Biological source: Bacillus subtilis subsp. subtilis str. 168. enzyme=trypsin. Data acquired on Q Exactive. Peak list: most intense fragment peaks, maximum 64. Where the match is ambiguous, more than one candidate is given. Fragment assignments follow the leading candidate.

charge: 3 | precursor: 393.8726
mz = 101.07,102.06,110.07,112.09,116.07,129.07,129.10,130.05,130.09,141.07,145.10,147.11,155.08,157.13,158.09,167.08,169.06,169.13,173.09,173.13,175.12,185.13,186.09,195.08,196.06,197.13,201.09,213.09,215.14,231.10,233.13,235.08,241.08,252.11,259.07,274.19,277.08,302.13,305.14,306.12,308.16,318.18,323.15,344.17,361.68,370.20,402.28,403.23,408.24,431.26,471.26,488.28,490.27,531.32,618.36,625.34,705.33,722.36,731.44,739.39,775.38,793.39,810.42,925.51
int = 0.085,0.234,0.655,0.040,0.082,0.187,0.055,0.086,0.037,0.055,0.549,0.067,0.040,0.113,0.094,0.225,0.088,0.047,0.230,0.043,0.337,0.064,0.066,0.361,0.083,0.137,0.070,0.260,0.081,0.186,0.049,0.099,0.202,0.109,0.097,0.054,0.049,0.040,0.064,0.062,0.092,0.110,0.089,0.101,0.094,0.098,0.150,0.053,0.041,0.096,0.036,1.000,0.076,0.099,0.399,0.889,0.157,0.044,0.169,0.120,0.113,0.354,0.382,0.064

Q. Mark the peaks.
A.
147.11 → y1 +K
402.28 → y3 +VR
531.32 → y4 +E
618.36 → y5 +S
731.44 → y6 +I
173.09 → b2 +TA
302.13 → b3 +E
129.10 → y1-H2O
130.09 → y1-NH3
155.08 → b2-H2O
145.10 → a2
102.06 → E immonium
112.09 → R-NH3 immonium

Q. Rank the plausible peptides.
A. TAEM(+15.99)ISEVRK
Certainty: high, 99%

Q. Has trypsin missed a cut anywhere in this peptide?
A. It contains 1, located after R9.

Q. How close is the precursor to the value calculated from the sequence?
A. Since the calculated m/z is 393.8728, the error works out to -0.5 ppm.

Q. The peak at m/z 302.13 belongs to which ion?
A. m/z 302.13 is labelled b3, which refers to the first 3 residues (TAE), charge 1+.

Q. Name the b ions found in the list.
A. b2 and b3.